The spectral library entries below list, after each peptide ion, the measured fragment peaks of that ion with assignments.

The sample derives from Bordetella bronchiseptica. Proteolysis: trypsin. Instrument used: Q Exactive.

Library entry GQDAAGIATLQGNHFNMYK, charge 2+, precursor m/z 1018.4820
101.071	428	imm. Q
104.392	372	?
110.072	227	imm. H
129.066	286	internal AG
129.102	765	y1-H2O
130.086	228	y1-NH3
136.076	557	imm. Y
143.118	278	?
147.112	450	y1
169.061	263	b2-NH3
175.119	274	?
186.087	676	b2
187.071	431	internal DA
212.103	309	?
240.097	272	?
242.149	290	internal LQ
244.092	208	internal QD
257.126	182	?
258.107	412	internal DAA
266.077	160	?
271.138	191	?
283.108	177	?
283.139	208	?
284.087	381	b3-NH3
285.193	225	?
301.114	999	b3
310.175	327	y2
311.104	191	?
315.130	586	internal QDA
327.131	283	?
355.123	449	b4-NH3
372.151	374	b4
398.165	296	?
408.151	204	?
415.194	179	a5
417.551	164	?
417.601	173	?
428.215	219	?
440.213	244	?
443.189	310	b5
500.210	263	b6
511.250	232	?
555.263	318	y4
568.271	235	?
585.304	169	?
596.273	207	b7-NH3
684.407	210	?
702.326	373	y5
711.364	189	?
839.390	378	y6
840.379	159	?
953.431	195	y7
1010.448	718	y8
1086.634	185	?
1121.490	257	y9-NH3
1138.508	270	y9
1251.594	286	y10
1335.631	201	?
1352.647	579	y11
1400.658	189	?
1406.660	283	y12-NH3
1423.685	760	y12
1593.778	393	y14
1664.805	183	y15
Conf.: secure, 99%